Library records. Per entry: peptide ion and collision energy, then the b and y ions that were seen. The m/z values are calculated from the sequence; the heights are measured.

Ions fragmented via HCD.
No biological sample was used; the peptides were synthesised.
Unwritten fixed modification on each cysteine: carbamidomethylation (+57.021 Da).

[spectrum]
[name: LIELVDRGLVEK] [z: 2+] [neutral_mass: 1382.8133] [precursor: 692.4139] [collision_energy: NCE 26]
#M/Z	INTENSITY	annotation
1108.672	999	b10
1157.652	903	y10
579.330	860	y10^2
1237.715	779	b11
147.113	716	y1
276.155	654	y2
227.175	555	b2
701.430	538	y6
356.218	485	b3
915.526	454	y8
1028.610	450	y9
1009.604	445	b9
635.872	396	y11^2
816.457	378	y7
514.809	277	y9^2
375.224	261	y3
469.302	255	b4
554.840	88	b10^2
545.329	86	y5
839.499	80	b7

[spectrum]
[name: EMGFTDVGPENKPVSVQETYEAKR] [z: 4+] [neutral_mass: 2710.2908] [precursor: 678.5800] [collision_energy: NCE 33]
#M/Z	INTENSITY	annotation
966.495	999	y17^2
896.447	842	y7
767.405	775	y6
644.666	750	y17^3
703.867	639	y12^2
666.357	588	y5
937.984	508	y16^2
1024.506	506	y8
1406.727	431	y12
175.119	385	y1
503.294	357	y4
677.688	341	y18^3
374.251	309	y3
625.658	299	y16^3
1210.606	215	y10
749.713	213	y20^3
767.915	197	y13^2
512.757	194	y8^2
261.090	169	b2
384.206	169	y6^2
562.291	163	y9^2
605.807	156	y10^2
824.936	141	y14^2
716.031	140	y19^3
1123.574	120	y9
1016.029	117	y18^2
889.458	108	y15^2
303.214	102	y2
333.682	92	y5^2
318.112	81	b3
1073.542	75	y19^2
655.341	67	y11^2
448.727	57	y7^2
465.180	52	b4
593.307	51	y15^3

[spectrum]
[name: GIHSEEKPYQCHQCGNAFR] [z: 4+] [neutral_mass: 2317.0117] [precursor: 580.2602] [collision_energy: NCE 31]
#M/Z	INTENSITY	annotation
769.325	999	y12^2
670.956	702	y16^3
716.643	604	y17^3
724.320	533	y6
513.219	499	y12^3
308.172	416	b3
564.289	412	y5
720.798	316	y11^2
653.289	314	b6
175.119	205	y1
852.378	199	y7
575.237	182	y9^2
733.828	165	b12^2
495.222	156	y8^2
639.267	147	y10^2
598.931	135	y14^3
395.204	99	b4
393.224	98	y3
426.693	92	y7^2
524.246	90	b5
781.384	81	b7
642.605	73	b16^3
532.240	70	b13^3
521.254	69	b9^2
641.946	69	y15^3
585.584	64	b14^3
322.187	60	y2
439.722	60	b8^2
171.113	58	b2
555.917	52	y13^3
362.663	41	y6^2

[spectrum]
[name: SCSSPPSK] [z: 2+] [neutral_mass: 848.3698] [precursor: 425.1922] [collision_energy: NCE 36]
#M/Z	INTENSITY	annotation
428.250	999	y4
331.198	346	y3
602.314	233	y6
248.070	122	b2
515.282	119	y5
147.113	100	y1
234.145	90	y2
762.345	13	y7
335.102	13	b3
214.629	11	y4^2

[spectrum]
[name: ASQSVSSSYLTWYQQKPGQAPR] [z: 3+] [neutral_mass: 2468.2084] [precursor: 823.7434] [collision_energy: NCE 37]
#M/Z	INTENSITY	annotation
625.342	999	y6
1172.617	407	y10
1009.554	285	y9
1459.744	252	y12
753.437	240	y7
1358.696	225	y11
881.495	182	y8
272.172	150	y2
343.209	101	y3
175.119	101	y1
374.167	76	b4
159.076	74	b2
528.289	66	y5
1572.828	58	y13
679.852	56	y11^2
287.135	52	b3
730.376	50	y12^2
955.481	34	y16^2
998.997	24	y17^2
586.812	22	y10^2

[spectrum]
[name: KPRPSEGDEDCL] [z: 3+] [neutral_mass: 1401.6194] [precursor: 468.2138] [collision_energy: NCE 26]
#M/Z	INTENSITY	annotation
556.254	999	b10^2
636.270	527	b11^2
498.741	312	b9^2
132.102	238	y1
434.220	215	b8^2
292.133	83	y2
1111.501	82	b10
867.432	34	b8
382.256	23	b3
996.474	20	b9
695.383	14	b6
226.155	12	b2

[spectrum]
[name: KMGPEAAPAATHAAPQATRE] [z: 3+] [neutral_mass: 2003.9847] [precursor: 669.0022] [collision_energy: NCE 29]
#M/Z	INTENSITY	annotation
701.351	999	b15^2
701.358	999	y6
772.395	574	y7
617.306	569	b13^2
843.432	563	y8
652.824	526	b14^2
873.432	461	y18^2
660.836	406	y13^2
581.787	362	b12^2
490.749	313	y9^2
1025.508	292	b11
938.952	160	y19^2
844.921	156	y17^2
696.355	151	y14^2
731.873	125	y15^2
685.334	125	b7
260.143	117	b2
1320.666	114	y13
980.491	102	y9
924.461	91	b10
541.273	77	y10^2
351.182	66	y6^2
1081.538	60	y10
614.297	51	b6
796.395	51	y16^2
317.164	49	b3
853.424	49	b9
604.305	43	y5
476.246	40	y4
427.215	35	b9^2
462.734	29	b10^2
1152.576	28	y11
800.899	27	b17^2
513.258	25	b11^2
576.791	23	y11^2
391.697	21	b8^2
405.209	20	y3
543.260	20	b5
1223.613	19	y12
304.162	15	y2
765.380	14	b16^2
386.701	13	y7^2
851.422	12	b18^2
148.060	12	y1

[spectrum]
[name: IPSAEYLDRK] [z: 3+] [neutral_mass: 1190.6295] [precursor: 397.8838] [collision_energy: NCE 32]
#M/Z	INTENSITY	annotation
981.500	999	y8
694.388	853	y5
531.325	626	y4
418.241	617	y3
894.468	577	y7
303.214	568	y2
823.431	513	y6
491.254	423	y8^2
539.780	392	y9^2
447.738	197	y7^2
152.111	162	y2^2
347.698	106	y5^2
412.219	90	y6^2
147.113	88	y1
266.166	49	y4^2
211.144	46	b2
498.256	45	b5
369.213	24	b4
661.319	24	b6
298.176	11	b3

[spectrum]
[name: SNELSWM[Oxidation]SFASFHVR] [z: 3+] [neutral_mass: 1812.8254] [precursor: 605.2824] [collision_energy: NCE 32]
#M/Z	INTENSITY	annotation
950.484	999	y8
716.384	714	y6
202.082	639	b2
645.347	540	y5
863.452	507	y7
331.125	481	b3
685.819	400	y11^2
549.263	399	y9^2
175.119	354	y1
1097.520	338	y9
411.246	257	y3
558.315	247	y4
642.303	208	y10^2
742.361	132	y12^2
323.177	86	y5^2

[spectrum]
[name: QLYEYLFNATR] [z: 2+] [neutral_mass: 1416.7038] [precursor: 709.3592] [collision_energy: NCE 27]
#M/Z	INTENSITY	annotation
1176.568	999	y9
884.462	857	y7
608.315	807	y5
721.399	719	y6
1013.505	528	y8
242.150	435	b2
461.247	327	y4
405.213	183	b3
347.204	91	y3
276.167	89	y2
534.256	78	b4
1289.652	43	y10
697.319	36	b5
588.788	35	y9^2
442.735	31	y7^2
810.403	23	b6
361.203	15	y6^2
645.330	8	y10^2
507.256	7	y8^2
957.472	6	b7

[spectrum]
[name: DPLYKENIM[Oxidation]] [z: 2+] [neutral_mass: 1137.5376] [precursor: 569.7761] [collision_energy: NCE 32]
#M/Z	INTENSITY	annotation
166.053	999	y1
813.381	849	y6
213.087	540	b2
326.171	483	b3
650.318	423	y5
926.465	318	y7
860.415	251	b7
279.137	212	y2
512.263	142	y8^2
489.234	133	b4
746.372	119	b6
973.499	114	b8
393.180	61	y3
522.223	54	y4
430.711	24	b7^2
617.329	23	b5